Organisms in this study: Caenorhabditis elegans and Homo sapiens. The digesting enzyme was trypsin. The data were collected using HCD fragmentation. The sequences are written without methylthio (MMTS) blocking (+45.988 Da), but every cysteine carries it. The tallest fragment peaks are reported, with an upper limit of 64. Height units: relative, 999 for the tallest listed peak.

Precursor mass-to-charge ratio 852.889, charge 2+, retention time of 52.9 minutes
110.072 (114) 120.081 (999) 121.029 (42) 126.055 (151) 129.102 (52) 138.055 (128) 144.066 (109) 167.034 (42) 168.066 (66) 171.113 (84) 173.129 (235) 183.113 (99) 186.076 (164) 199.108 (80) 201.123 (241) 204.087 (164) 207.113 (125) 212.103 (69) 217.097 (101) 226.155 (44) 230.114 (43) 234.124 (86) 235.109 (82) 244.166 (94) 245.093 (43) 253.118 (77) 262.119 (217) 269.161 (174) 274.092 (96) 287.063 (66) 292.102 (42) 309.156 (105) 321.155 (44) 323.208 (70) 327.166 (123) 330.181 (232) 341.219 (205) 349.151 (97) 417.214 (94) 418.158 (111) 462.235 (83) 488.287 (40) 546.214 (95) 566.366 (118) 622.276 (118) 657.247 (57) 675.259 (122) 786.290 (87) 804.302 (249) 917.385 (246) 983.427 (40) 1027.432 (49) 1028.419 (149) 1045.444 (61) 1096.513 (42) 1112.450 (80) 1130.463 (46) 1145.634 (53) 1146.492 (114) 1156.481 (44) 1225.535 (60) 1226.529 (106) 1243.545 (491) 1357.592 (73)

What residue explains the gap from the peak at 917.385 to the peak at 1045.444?
Taking the difference yields 128.059, in agreement with glutamine (Q), residue mass 128.059.

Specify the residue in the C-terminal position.
Leucine or isoleucine, i.e. L/I.

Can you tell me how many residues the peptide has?
The peptide is 14 residues long.

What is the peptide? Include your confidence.
LSFNPTQLEEQCHI
Certainty: very strong

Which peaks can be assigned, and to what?
immonium F at 120.081, y10 at 1243.545, y6 at 804.302, y7 at 917.385, b2 at 201.123, a2 at 173.129, b3-H2O at 330.181, internal FN at 262.119, y2 at 269.161, y8-NH3 at 1028.419, internal SF-CO at 207.113, internal PTQ at 327.166, y5 at 675.259, y10++ at 622.276, immonium H at 110.072, y9 at 1146.492, y3 at 418.158, y10-NH3 at 1226.529, internal PTQ-H2O at 309.156, internal SF-H2O at 217.097, b2-H2O at 183.113, internal SFN at 349.151, y4 at 546.214, y6-H2O at 786.290, internal FN-CO at 234.124, internal PT-CO at 171.113, b4 at 462.235, internal SF at 235.109, internal PT at 199.108, y11 at 1357.592, internal NP at 212.103, internal CH at 287.063, y8 at 1045.444, y10-H2O at 1225.535, y5-H2O at 657.247, y8-H2O at 1027.432, internal TQ at 230.114